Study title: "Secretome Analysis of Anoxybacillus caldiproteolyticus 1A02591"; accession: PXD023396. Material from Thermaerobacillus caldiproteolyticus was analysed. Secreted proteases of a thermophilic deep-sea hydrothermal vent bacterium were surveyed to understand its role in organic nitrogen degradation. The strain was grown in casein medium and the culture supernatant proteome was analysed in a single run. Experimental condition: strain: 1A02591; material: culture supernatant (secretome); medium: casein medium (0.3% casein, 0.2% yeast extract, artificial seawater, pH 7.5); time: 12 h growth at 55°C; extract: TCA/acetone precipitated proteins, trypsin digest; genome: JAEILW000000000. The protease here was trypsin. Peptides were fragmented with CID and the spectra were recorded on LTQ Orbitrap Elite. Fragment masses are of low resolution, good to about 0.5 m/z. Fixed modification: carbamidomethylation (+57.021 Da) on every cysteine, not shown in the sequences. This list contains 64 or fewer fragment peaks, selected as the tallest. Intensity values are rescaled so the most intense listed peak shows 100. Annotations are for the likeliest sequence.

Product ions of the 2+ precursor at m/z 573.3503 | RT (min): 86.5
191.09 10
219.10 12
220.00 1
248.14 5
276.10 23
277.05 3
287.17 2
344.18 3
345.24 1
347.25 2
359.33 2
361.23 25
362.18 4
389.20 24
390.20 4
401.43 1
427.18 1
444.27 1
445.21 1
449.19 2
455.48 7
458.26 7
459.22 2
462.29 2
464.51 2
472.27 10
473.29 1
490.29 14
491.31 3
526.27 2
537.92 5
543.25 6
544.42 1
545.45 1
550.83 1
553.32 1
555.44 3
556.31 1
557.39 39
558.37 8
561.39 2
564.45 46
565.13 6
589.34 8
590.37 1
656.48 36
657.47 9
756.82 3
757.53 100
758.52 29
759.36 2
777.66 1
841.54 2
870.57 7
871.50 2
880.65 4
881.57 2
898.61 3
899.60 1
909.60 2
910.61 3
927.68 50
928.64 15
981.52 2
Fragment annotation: 557.39 y5 | 656.48 y6 | 757.53 y7 | 927.68 y9 | 537.92 y10^2+ | 219.10 b2 | 276.10 b3 | 389.20 b4 | 490.29 b5 | 589.34 b6 | 898.61 b9 | 909.60 y9-H2O | 910.61 y9-NH3 | 472.27 b5-H2O | 880.65 b9-H2O | 191.09 a2 | 361.23 a4 | 462.29 a5 | 561.39 a6 | 564.45 precursor-H2O^2+ | 390.20 b4 isotope | 473.29 b5-H2O isotope | 491.31 b5 isotope | 558.37 y5 isotope | 590.37 b6 isotope | 657.47 y6 isotope | 758.52 y7 isotope | 881.57 b9-H2O isotope | 899.60 b9 isotope | 928.64 y9 isotope
Proposed sequence: AFGLTVPLVTK, firm
Mods: none; Monoisotopic mass: 1144.6856 Da; Precursor error: +0.4 ppm; Bond coverage: 7 of 10; From protein: Tyrosine--tRNA ligase (tyrS, A0A7V9Z4E0); Residues: 237-247; Taxon: Thermaerobacillus caldiproteolyticus; Precursor neutral mass: 1144.686 Da; Order not fixed by the main ion series: P7-V9, T10-K11